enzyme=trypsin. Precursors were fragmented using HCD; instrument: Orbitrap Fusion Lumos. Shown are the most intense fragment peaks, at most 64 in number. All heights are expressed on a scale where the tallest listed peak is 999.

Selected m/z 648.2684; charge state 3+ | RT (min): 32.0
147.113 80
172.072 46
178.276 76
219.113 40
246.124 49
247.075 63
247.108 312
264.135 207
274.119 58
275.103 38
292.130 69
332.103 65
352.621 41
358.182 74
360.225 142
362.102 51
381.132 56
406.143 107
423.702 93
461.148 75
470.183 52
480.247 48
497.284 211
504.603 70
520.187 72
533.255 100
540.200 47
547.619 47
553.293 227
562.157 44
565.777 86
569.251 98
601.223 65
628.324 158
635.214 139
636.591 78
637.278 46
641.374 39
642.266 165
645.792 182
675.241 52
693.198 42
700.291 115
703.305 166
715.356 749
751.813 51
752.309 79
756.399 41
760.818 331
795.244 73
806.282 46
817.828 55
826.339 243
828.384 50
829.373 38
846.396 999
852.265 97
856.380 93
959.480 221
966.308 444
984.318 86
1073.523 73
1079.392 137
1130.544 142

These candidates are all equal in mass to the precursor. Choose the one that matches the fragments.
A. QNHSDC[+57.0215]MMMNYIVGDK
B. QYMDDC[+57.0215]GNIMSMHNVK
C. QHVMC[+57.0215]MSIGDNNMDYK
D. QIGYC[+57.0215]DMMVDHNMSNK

B, peptide QYMDDC[+57.0215]GNIMSMHNVK.

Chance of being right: 0.99
Assigned peaks: 147.113 is y1+; 172.072 is internal-GN; 247.075 is internal-MD; 264.135 is a2+; 274.119 is b2-H2O+; 275.103 is b2-NH3+; 292.130 is b2+; 332.103 is internal-C[+57.0215]GN; 358.182 is y6++; 360.225 is y3+; 362.102 is internal-MDD; 406.143 is b3-NH3+; 423.702 is y7++; 470.183 is internal-SMHN; 480.247 is y8++; 497.284 is y4+; 520.187 is b4-H2O+; 565.777 is y10++; 628.324 is y5+; 635.214 is b5-H2O+; 637.278 is y11-NH3++; 642.266 is precursor-H2O+++; 645.792 is y11++; 703.305 is y12++; 715.356 is y6+; 751.813 is y13-H2O++; 752.309 is y13-NH3++; 760.818 is y13++; 795.244 is b6-H2O+; 817.828 is y14-NH3++; 826.339 is y14++; 828.384 is y7-H2O+; 829.373 is y7-NH3+; 846.396 is y7+; 852.265 is b7-H2O+; 959.480 is y8+; 966.308 is b8-H2O+; 984.318 is b8+; 1073.523 is y9+; 1079.392 is b9-H2O+; 1130.544 is y10+